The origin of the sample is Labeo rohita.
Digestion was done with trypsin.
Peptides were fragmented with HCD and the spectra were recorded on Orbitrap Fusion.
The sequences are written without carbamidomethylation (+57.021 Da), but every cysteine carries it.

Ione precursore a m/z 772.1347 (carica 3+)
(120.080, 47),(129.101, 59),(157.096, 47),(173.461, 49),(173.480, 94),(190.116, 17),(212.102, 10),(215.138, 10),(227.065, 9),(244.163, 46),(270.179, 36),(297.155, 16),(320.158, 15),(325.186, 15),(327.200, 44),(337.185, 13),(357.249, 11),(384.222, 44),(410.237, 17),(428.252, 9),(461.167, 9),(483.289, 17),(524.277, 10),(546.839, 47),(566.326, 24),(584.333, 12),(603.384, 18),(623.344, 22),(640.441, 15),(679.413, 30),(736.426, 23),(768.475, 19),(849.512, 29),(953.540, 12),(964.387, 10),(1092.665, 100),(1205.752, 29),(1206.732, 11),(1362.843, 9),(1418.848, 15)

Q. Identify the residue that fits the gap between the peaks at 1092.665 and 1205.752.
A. Observed 113.087, residue mass 113.084, matched to leucine or isoleucine (L/I).

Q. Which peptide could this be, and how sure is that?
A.
1. [+43.0058]-LLGGVTIAQGGVLPNIQAVLLPK, probability 0.90

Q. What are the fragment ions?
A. 244.163 -> y2 | 357.249 -> y3 | 640.441 -> y6 | 1092.665 -> y10 | 546.839 -> y10++ | 1205.752 -> y11 | 603.384 -> y11++ | 1418.848 -> y14 | 157.096 -> b1 | 270.179 -> b2 | 327.200 -> b3 | 384.222 -> b4 | 483.289 -> b5 | 584.333 -> b6 | 953.540 -> b10 | 566.326 -> b6-H2O | 679.413 -> b7-H2O | 129.101 -> a1 | 212.102 -> internal-PN | 215.138 -> internal-TI | 325.186 -> internal-LPN | 524.277 -> internal-PNIQA | 623.344 -> internal-PNIQAV